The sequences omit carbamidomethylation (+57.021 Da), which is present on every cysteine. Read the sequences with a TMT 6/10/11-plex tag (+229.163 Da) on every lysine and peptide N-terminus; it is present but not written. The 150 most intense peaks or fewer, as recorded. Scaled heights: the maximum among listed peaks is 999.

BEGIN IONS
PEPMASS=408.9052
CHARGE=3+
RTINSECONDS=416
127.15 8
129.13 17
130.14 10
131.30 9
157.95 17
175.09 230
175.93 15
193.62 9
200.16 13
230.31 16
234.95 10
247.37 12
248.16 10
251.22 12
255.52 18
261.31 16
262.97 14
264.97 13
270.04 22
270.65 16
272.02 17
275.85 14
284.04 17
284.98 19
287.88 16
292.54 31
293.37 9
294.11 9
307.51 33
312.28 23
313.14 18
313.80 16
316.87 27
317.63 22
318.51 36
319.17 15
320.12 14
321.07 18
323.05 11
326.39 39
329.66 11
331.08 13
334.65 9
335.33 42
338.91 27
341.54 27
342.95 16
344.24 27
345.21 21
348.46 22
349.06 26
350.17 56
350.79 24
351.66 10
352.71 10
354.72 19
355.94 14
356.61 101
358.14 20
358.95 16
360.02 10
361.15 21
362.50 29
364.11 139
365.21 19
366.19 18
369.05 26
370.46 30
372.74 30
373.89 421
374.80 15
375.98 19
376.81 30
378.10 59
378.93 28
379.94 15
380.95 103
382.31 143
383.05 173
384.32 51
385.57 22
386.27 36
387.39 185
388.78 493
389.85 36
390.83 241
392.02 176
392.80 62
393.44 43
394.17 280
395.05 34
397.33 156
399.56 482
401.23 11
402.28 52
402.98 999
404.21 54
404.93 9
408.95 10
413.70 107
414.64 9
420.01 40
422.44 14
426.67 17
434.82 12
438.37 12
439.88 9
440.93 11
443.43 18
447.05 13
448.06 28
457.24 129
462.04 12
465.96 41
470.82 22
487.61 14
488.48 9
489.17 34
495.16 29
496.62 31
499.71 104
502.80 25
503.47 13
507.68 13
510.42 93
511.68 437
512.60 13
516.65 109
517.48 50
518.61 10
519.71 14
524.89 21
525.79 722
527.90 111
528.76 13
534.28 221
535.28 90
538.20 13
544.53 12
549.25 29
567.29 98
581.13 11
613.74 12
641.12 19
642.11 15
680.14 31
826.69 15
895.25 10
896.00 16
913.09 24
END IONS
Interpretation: RPTIESHR - 0.95
Modifications: only the fixed ones
Monoisotopic mass: 1223.6938 Da
Precursor mass error: +0.0 ppm
Explained intensity: 25%
Bond coverage: 4 of 7
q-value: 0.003
Organism: Mus musculus
Measured neutral mass: 1223.694 Da
Order taken from the database: P2-E5
Explained peaks: 175.09 = y1 | 386.27 = b1 | 402.98 = prec-H2O 3+ | 413.70 = b5 2+ | 457.24 = b6 2+ | 525.79 = b7 2+ | 567.29 = b3-NH3

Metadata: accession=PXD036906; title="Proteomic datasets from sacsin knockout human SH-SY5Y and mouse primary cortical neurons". The origin of the sample is Mus musculus. Protease used: trypsin. Fragmentation was carried out by CID. Fragment masses are of low resolution, good to about 0.5 m/z.